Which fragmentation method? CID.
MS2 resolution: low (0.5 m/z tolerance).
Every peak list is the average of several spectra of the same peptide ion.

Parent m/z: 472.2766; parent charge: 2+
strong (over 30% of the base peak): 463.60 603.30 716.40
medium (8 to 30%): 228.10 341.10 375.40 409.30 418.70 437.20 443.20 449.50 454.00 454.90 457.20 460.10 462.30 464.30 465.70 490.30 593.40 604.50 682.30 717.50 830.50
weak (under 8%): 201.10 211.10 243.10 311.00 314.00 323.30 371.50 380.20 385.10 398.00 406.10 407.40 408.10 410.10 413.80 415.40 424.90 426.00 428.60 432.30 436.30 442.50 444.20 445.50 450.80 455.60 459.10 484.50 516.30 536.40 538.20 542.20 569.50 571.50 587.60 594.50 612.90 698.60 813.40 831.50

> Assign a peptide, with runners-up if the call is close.
1. INLLDVEK - almost certain

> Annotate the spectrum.
375.40,y3+
490.30,y4+
603.30,y5+
716.40,y6+
830.50,y7+
228.10,b2+
341.10,b3+
569.50,b5+
813.40,y7-NH3+
211.10,b2-NH3+
323.30,b3-H2O+
436.30,b4-H2O+
437.20,b4-NH3+
463.60,parent-H2O++
717.50,y6+ M+1
831.50,y7+ M+1

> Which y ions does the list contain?
y3, y4, y5, y6 and y7.

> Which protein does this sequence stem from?
Ubiquitin fusion degradation protein 1 (ufd1, O42915), residues 267 to 274.